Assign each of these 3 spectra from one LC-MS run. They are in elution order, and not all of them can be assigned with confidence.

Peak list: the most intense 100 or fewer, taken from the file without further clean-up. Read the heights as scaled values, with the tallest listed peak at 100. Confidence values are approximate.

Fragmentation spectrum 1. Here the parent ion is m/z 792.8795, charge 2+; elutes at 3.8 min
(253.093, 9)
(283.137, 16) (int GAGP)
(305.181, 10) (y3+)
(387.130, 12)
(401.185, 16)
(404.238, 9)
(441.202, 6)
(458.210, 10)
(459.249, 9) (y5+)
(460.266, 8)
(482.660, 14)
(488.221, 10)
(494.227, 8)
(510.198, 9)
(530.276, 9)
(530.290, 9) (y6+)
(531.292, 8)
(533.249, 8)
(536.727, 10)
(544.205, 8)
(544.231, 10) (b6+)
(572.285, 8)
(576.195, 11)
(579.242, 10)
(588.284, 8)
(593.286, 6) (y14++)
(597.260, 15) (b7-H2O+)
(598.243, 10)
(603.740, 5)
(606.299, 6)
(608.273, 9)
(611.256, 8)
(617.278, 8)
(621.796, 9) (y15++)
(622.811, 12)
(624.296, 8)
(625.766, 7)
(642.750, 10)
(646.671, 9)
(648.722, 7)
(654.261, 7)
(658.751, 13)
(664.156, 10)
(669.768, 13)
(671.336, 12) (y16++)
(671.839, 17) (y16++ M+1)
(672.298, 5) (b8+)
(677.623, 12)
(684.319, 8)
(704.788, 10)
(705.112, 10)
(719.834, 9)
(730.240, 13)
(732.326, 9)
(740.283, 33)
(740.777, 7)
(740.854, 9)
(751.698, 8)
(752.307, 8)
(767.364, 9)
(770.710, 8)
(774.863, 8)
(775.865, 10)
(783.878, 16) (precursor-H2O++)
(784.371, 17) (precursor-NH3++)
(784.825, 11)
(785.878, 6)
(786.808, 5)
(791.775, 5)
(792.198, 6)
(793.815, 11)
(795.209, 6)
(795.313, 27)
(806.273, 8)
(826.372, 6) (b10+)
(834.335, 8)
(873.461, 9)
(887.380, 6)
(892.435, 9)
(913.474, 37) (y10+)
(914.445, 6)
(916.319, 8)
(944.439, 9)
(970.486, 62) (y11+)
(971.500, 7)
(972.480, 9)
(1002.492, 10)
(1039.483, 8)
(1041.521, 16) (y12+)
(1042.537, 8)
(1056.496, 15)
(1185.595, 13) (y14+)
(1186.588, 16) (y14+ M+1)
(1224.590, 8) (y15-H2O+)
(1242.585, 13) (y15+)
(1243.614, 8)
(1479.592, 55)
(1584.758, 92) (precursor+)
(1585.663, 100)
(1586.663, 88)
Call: [+57.0215]-GEVGSGAGPGTQAGPSAK
Confidence in the match: 45%
Alternative assignments: GE[+57.0215]VGSGAGPGTQAGPSAK, probability 20%
Too few site-determining ions to place the modification firmly.
Neutral mass: 1583.744 Da

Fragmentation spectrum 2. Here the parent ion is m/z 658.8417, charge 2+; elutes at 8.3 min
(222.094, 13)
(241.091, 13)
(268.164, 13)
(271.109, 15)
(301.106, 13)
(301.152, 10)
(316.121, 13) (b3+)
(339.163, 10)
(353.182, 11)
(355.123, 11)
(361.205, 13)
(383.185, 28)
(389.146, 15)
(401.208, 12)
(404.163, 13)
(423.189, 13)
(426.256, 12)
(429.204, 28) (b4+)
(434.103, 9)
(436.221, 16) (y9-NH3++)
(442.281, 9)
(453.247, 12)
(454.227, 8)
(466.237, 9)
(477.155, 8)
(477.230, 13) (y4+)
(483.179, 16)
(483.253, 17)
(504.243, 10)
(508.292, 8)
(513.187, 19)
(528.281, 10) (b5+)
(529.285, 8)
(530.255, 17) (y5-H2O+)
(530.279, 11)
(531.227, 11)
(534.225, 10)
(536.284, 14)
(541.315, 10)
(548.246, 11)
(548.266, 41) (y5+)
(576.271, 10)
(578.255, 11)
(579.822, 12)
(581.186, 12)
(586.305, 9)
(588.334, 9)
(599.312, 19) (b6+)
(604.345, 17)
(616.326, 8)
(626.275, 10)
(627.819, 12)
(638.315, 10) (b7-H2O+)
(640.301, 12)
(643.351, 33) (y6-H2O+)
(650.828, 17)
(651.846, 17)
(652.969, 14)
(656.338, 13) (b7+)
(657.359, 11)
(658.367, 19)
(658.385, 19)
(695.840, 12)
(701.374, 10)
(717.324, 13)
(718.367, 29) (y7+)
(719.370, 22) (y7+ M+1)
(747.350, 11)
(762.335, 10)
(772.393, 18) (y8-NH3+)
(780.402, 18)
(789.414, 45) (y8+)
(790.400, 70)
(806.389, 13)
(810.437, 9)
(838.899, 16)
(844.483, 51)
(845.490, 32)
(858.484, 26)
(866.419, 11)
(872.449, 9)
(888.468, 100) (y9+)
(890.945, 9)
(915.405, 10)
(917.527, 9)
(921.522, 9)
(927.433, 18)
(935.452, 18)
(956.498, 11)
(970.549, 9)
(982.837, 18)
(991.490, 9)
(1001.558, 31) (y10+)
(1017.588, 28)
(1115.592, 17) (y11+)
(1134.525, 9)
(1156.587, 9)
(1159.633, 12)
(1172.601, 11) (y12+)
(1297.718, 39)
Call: [+57.0215]-SGNIVAGIANESK
Confidence in the match: 70%
Alternative assignments: n/a
Neutral mass: 1315.669 Da

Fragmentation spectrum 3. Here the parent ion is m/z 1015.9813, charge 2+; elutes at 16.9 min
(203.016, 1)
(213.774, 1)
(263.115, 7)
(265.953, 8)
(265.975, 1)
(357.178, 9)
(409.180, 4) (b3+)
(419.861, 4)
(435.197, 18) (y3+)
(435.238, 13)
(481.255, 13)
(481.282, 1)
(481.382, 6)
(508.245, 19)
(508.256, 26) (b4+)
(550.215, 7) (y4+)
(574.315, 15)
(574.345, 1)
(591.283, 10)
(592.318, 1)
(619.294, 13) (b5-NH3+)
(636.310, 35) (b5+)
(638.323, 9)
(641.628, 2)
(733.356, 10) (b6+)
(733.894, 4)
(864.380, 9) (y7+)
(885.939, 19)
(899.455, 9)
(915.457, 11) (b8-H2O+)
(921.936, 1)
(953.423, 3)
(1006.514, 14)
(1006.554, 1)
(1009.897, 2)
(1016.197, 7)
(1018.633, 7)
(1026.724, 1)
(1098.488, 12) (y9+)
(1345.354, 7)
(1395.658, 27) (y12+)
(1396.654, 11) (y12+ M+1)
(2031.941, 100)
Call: [+57.0215]-GFFVQPTVFSNVTDEMR
Confidence in the match: 40%
Alternative assignments: n/a
Neutral mass: 2029.948 Da

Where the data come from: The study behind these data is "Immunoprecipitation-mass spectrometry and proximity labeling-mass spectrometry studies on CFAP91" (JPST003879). Organism: Mus musculus. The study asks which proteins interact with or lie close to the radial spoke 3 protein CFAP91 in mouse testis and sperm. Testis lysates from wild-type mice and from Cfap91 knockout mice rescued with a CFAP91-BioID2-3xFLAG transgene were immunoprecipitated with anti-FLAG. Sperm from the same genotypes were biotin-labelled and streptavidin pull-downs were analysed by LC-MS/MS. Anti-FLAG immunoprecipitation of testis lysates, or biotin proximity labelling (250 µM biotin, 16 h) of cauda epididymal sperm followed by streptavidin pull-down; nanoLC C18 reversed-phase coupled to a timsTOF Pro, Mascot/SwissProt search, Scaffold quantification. Sample conditions: method: nanoLC-MS/MS, timsTOF Pro. Peptides were generated by digestion with trypsin.